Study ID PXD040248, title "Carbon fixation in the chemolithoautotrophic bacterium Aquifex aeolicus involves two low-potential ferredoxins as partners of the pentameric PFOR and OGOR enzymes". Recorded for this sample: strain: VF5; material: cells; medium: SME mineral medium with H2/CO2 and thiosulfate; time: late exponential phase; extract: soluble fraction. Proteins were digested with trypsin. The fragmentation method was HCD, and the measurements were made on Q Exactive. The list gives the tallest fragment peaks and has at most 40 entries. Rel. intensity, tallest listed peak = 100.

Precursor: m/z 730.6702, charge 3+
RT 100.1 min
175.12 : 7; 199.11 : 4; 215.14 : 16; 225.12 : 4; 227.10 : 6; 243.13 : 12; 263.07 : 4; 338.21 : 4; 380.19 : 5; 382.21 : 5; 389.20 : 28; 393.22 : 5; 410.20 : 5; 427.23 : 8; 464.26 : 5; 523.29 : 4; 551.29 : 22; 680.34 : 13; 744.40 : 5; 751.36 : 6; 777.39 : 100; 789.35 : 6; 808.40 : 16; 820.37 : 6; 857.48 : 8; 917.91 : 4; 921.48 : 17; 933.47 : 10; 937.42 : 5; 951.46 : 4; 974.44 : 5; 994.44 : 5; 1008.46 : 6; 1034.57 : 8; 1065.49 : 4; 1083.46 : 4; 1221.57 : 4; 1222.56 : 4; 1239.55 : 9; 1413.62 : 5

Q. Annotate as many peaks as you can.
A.
* 175.12 = y1
* 393.22 = y3
* 464.26 = y4
* 551.29 = y5
* 680.34 = y6
* 777.39 = y7
* 389.20 = y7++
* 937.42 = y8
* 994.44 = y9
* 1065.49 = y10
* 1239.55 = y11
* 917.91 = y16++
* 974.44 = y17++
* 243.13 = b2
* 751.36 = b6
* 951.46 = b8
* 1413.62 = b12
* 820.37 = b14++
* 1008.46 = b18++
* 380.19 = y7-H2O++
* 225.12 = b2-H2O
* 338.21 = b3-H2O
* 933.47 = b8-H2O
* 215.14 = a2
* 199.11 = int(PE-CO)
* 227.10 = int(PE)

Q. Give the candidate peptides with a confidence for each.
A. ELIEEHSLC[Propionamide]AGC[Carbamidomethyl]PESAAFR
Match confidence: 0.90

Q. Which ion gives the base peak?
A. Peak at m/z 777.39, assigned y7: the last 7 residues (PESAAFR), charge 1+.